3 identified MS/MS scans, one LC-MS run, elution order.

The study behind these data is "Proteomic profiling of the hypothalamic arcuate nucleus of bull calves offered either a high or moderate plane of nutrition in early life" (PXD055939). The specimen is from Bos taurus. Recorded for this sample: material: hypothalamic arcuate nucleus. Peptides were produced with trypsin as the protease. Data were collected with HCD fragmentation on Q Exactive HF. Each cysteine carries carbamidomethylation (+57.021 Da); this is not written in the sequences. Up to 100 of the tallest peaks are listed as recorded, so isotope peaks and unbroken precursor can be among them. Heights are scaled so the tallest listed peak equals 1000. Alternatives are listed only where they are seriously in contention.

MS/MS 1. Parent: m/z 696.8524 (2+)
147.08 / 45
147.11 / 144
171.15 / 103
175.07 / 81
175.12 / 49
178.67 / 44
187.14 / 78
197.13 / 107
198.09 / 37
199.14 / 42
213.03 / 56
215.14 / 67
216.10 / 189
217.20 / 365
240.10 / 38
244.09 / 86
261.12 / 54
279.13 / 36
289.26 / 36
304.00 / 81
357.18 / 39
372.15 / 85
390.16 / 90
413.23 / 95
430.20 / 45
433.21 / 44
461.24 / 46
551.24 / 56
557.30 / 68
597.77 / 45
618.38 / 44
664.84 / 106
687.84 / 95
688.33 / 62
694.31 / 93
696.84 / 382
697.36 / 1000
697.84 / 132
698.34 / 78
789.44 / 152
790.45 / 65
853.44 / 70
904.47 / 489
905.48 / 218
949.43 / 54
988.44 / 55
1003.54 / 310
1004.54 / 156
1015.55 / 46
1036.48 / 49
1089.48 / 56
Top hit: SSSQVDGNSGTLIK, 90%
Modified residues: none
Chemical formula: C56H97N17O24
Monoisotopic mass: 1391.6892 Da
Cleavages seen: 6 of 13
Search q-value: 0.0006
Peak labels:
y1 147.11
y6 618.38
y8 789.44
y9 904.47
y10 1003.54
b2 175.07
b4 390.16
y11-H2O 2+ 557.30
b3-H2O 244.09
b4-H2O 372.15
a2 147.08
int TL-CO 187.14
int TL-H2O 197.13
int SQ-H2O 198.09
int TL 215.14
int SQ 216.10
int SQVD 430.20
y8 M+1 790.45
y9 M+1 905.48
y10 M+1 1004.54

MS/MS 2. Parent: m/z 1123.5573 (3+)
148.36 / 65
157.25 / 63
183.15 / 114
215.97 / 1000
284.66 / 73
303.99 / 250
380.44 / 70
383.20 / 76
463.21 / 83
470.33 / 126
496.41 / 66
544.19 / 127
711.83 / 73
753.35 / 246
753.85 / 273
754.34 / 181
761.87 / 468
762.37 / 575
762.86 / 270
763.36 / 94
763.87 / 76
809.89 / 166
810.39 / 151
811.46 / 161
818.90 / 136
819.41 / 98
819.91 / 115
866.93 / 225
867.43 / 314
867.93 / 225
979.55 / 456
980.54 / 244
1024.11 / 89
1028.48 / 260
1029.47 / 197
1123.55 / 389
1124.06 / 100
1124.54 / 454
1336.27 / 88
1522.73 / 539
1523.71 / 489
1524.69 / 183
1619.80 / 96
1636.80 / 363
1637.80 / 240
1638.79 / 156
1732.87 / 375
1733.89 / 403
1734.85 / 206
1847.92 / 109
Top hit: APSPTPPHQDPPAETLPLPEDSDPAPDEPLIK, 90%
Modified residues: none
Chemical formula: C150H230N36O52
Monoisotopic mass: 3367.6460 Da
Cleavages seen: 9 of 31
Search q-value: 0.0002
Peak labels:
y4 470.33
y7 811.46
y9 979.55
y14 1522.73
y14 2+ 761.87
y16 1732.87
y16 2+ 866.93
b10 1028.48
b14 2+ 711.83
b15 1523.71
b15 2+ 762.37
b16 1636.80
b16 2+ 818.90
b17 2+ 867.43
b15-H2O 2+ 753.35
b15-NH3 2+ 753.85
b16-NH3 1619.80
b16-H2O 2+ 809.89
parent 3+ 1123.55
int PSPT 383.20
int PEDSD 544.19
b16-H2O 2+ M+1 810.39
b17 2+ M+1 867.93
b16 M+1 1637.80
b16 M+2 1638.79
y16 M+1 1733.89

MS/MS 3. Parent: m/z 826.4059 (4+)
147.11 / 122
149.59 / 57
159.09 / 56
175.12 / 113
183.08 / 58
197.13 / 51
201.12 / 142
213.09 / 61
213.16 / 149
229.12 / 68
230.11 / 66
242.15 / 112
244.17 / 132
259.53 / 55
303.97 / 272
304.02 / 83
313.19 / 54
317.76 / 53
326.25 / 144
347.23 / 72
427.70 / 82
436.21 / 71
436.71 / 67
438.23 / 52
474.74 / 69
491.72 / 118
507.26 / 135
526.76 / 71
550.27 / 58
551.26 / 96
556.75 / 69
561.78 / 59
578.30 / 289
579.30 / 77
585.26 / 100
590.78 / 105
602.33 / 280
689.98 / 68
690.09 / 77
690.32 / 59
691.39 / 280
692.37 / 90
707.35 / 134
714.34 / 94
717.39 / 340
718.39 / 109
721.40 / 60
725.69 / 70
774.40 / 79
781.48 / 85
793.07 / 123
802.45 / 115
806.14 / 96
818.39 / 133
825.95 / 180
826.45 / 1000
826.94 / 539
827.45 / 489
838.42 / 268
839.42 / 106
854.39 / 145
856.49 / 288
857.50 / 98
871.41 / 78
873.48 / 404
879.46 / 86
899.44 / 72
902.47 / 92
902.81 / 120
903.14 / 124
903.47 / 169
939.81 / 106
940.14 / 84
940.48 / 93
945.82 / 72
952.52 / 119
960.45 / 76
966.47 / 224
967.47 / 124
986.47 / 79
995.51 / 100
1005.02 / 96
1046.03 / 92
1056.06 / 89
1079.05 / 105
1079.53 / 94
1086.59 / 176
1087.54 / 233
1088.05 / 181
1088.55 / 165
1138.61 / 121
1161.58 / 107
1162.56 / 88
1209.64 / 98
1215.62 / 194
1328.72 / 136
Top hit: QLHEQAM(+15.99)QFGQLLTHLDTTQQM(+15.99)IACSLK, 90%
Modified residues: oxidation on M7 and oxidation on M22
Chemical formula: C140H228N40O46S3
Monoisotopic mass: 3301.5894 Da
Cleavages seen: 13 of 27
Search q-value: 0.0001
Peak labels:
y1 147.11
y3 347.23
y4 507.26
y5 578.30
y6 691.39
y7 838.42
y8 966.47
y19 2+ 1087.54
y20 3+ 774.40
b2 242.15
b6 707.35
b7 854.39
b7 2+ 427.70
b8 2+ 491.72
b12 2+ 714.34
b22 3+ 871.41
y8-H2O 2+ 474.74
y19-NH3 2+ 1079.05
b6-NH3 690.32
b9-NH3 2+ 556.75
b10-NH3 2+ 585.26
y5 M+1 579.30
y7 M+1 839.42
y8 M+1 967.47
y19 2+ M+1 1088.05
y19 2+ M+2 1088.55